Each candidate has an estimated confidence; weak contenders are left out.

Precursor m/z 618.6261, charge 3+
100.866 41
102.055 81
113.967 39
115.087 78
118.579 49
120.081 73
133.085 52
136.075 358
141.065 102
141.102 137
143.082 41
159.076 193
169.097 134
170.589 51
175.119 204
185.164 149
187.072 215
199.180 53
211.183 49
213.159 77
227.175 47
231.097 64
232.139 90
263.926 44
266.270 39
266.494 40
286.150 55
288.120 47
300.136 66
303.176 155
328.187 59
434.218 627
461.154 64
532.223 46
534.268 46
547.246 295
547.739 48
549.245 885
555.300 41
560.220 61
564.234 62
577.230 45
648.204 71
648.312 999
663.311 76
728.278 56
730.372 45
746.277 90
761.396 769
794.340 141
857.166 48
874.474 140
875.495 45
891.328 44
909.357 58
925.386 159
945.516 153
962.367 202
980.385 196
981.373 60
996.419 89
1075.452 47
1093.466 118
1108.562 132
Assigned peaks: y1 at 175.119 | y2 at 232.139 | y3 at 303.176 | y4 at 434.218 | y5 at 549.245 | y6 at 648.312 | y7 at 761.396 | y8 at 874.474 | y9 at 945.516 | y10 at 1108.562 | b2 at 187.072 | b3 at 288.120 | b7 at 746.277 | b8 at 909.357 | b9 at 980.385 | b10 at 1093.466 | y3-NH3 at 286.150 | y5-NH3 at 532.223 | b7-H2O at 728.278 | b8-H2O at 891.328 | b9-H2O at 962.367 | b10-H2O at 1075.452 | a2 at 159.076 | int. LV-CO at 185.164 | int. IL-CO at 199.180 | int. LV at 213.159 | int. IL at 227.175 | int. ET at 231.097 | int. LVD at 328.187 | int. TEDD at 461.154 | imm(E) at 102.055 | imm(Y) at 136.075
Putative peptide: GETEDDVYAILVDMAGR
Chance of being right: 0.99
Intensity explained: 73%
Bonds covered: 12 of 16
Measured neutral mass: 1852.856 Da
Stretches of unproven order: G1-E2, E4-V7

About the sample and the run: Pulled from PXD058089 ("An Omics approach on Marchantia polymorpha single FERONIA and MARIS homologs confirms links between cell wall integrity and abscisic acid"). Sample species: Marchantia polymorpha. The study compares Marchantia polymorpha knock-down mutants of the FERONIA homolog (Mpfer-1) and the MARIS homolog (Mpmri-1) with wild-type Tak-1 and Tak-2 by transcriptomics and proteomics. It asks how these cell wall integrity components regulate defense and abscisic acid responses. The sample: run type: fraction series; material: thallus with rhizoids; pooled conditions: Tak-1, Tak-2, Mpfer-1, Mpmri-1; extract: strong cation exchange fractionation; fraction: SCX fraction 6. Enzymatic digestion was performed using trypsin. Data were collected with HCD fragmentation on Q Exactive Plus.